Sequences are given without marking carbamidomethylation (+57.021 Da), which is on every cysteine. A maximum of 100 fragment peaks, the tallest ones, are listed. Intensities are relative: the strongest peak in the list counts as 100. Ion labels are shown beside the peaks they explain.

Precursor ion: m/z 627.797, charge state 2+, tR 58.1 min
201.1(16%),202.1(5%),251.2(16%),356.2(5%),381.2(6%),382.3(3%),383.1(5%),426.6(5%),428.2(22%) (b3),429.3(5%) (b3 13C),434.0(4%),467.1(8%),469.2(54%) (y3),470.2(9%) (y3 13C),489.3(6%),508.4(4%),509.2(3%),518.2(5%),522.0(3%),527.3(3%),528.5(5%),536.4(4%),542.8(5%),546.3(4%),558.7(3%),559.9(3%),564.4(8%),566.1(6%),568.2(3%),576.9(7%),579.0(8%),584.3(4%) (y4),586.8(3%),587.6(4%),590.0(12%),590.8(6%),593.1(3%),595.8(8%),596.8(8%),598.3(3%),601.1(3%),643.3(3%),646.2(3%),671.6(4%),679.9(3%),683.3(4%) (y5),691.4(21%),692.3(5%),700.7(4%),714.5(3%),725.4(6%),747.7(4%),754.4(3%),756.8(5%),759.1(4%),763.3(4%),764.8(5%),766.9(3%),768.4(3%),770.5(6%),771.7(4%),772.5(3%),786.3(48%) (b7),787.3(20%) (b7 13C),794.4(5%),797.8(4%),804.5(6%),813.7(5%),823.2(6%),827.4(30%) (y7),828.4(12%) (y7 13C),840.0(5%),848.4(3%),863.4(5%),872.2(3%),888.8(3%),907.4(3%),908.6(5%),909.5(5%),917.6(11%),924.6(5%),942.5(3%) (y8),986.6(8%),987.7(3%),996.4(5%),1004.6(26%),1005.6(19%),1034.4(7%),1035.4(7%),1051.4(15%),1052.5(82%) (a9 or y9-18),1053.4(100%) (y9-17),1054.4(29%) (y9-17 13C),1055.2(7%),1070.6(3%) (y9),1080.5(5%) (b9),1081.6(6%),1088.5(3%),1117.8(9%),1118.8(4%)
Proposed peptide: (fo)-RQDGSVDFFR
Posterior probability: 80%
Neutral mass: 1253.579 Da

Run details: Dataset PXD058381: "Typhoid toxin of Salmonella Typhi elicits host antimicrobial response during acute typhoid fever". The sample comes from Homo sapiens. The sample: material: blood plasma, immunodepleted of 14 abundant proteins. Protease for the digest: trypsin. Instrument: LTQ Orbitrap Elite (fragmentation by CID). Low-resolution MS/MS; allow 0.5 m/z on fragment masses.